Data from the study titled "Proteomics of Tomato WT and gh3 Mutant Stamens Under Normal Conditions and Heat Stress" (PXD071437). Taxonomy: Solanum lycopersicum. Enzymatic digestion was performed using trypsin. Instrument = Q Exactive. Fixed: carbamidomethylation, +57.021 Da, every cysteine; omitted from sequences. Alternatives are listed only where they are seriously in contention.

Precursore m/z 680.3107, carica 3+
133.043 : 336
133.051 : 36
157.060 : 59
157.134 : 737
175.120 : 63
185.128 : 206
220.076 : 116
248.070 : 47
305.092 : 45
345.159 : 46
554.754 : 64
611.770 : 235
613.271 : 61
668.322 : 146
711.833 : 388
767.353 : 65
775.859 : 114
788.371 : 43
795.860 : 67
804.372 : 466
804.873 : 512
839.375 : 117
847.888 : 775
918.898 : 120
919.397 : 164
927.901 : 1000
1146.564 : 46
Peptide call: AICSGQSLNSSENEGSSRR [almost certain, 99%]
Theoretical neutral mass: 2037.9134 Da
Matched intensity: 97%
Bonds covered: 9 of 18
Measured neutral mass: 2037.910 Da
Residues whose order the peaks leave open: A1-I2, S10-R18
Annotation: imm(C(cam)) 133.043 | a2+ 157.134 | y1+ 175.120 | b2+ 185.128 | CS-CO internal 220.076 | CS internal 248.070 | CSG internal 305.092 | b3+ 345.159 | y10++ 554.754 | y11++ 611.770 | y12++ 668.322 | y13++ 711.833 | y14-NH3++ 767.353 | y14++ 775.859 | y7-NH3+ 788.371 | y15-NH3++ 795.860 | y15++ 804.372 | y15++ isotope 804.873 | y16-NH3++ 839.375 | y16++ 847.888 | y17-H2O++ 918.898 | y17-NH3++ 919.397 | y17++ 927.901